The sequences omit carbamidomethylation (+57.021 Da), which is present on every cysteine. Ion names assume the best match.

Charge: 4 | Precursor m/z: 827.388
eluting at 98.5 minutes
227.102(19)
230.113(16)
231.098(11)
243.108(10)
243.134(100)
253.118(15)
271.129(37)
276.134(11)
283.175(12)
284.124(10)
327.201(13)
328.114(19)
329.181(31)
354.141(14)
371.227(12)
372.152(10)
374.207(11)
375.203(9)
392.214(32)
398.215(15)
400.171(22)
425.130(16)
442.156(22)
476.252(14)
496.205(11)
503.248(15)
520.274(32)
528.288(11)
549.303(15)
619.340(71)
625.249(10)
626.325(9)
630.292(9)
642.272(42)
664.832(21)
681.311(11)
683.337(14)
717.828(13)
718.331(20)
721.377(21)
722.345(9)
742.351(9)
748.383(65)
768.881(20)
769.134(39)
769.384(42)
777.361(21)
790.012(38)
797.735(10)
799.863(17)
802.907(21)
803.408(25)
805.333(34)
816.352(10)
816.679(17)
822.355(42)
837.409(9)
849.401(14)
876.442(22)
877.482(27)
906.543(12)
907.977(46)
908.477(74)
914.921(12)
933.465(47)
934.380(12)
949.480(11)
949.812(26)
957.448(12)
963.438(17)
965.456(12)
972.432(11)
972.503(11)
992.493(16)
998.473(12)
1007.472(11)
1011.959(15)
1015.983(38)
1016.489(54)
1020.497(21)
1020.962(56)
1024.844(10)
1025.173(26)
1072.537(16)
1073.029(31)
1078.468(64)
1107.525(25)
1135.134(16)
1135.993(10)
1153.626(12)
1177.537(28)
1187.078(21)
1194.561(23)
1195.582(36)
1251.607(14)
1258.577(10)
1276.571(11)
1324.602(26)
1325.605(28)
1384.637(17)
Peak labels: 243.13 a2+, 253.12 b2-H2O+, 271.13 b2+, 354.14 int(ENQ-H2O), 372.15 int(ENQ), 374.21 y4-H2O+, 392.21 y4+, 400.17 b3+, 496.21 b4-H2O+, 503.25 y5-NH3+, 520.27 y5+, 619.34 y6+, 625.25 b5-NH3+, 642.27 b5+, 748.38 y7+, 805.33 b6+, 876.44 y8+, 933.47 y9+, 934.38 b7+, 965.46 y18++, 1015.98 y19++, 1016.49 y19++ 13C, 1020.50 y10+, 1072.54 y20++, 1107.53 y11+, 1177.54 y12-NH3+, 1187.08 y22++, 1194.56 y12+, 1251.61 y23++, 1276.57 b10+
Hits:
1. [Acetyl]-DIENQYETQITQIEHEVSSSGQEVQSSAK | 99%
Mods: acetylation on the N-terminus | Calculated mass: 3305.5172 Da | Matched intensity: 38% | Cleavages seen: 17 of 28 | Protein match: Keratin, type I cytoskeletal 9 (KRT9, P35527) | Protein's organism: Homo sapiens | Stretches of unproven order: D1-I2, N4-Q5, T8-Q9, Q12-V17, S26-K29

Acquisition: Taxonomy: Homo sapiens. Recorded for this sample: strain: A549; material: cells; treatment: TNF-alpha; extract: FLAG-TNF receptor complex pull-down, in-gel digestion; method: SILAC labelling; fraction: 8. The digesting enzyme was trypsin. Fragmentation method: HCD.